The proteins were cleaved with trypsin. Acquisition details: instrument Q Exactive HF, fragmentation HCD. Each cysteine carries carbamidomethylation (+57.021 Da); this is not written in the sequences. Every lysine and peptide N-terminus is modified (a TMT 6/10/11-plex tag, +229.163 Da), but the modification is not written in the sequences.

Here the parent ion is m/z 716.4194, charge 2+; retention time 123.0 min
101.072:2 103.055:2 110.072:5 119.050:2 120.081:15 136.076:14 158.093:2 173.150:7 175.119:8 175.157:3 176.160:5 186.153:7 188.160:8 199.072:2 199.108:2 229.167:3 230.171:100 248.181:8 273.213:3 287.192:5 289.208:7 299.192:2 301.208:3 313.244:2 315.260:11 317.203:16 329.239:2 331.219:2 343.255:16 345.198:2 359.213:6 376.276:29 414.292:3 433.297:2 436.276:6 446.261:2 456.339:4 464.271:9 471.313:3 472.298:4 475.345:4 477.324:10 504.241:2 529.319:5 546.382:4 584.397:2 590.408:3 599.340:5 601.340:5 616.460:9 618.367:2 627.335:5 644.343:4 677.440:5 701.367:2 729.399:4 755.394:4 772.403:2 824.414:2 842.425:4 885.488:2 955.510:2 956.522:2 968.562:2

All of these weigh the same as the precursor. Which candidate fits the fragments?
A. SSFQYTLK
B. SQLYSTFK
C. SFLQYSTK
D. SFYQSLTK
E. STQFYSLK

D, i.e. SFYQSLTK.

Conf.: almost certain
Peak labels:
* 230.171 = whole tag
* 376.276 = y1+
* 317.203 = b1+
* 120.081 = immonium F
* 136.076 = immonium Y
* 477.324 = y2+
* 464.271 = b2+
* 289.208 = a1+
* 436.276 = a2+
* 627.335 = b3+
* 599.340 = a3+
* 677.440 = y4+
* 755.394 = b4+
* 842.425 = b5+
* 590.408 = y3+
* 968.562 = y6+
* 101.072 = immonium Q
* 955.510 = b6+
* 446.261 = b2-H2O+
* 824.414 = b5-H2O+
Probable second peptide in the scan: IADDGALAVK/2 at m/z 715.94, with b2+ 414.292, y2+ 475.345, b3+ 529.319, y3+ 546.382, b4+ 644.343, b5+ 701.367, b6+ 772.403, b7+ 885.488, b8+ 956.522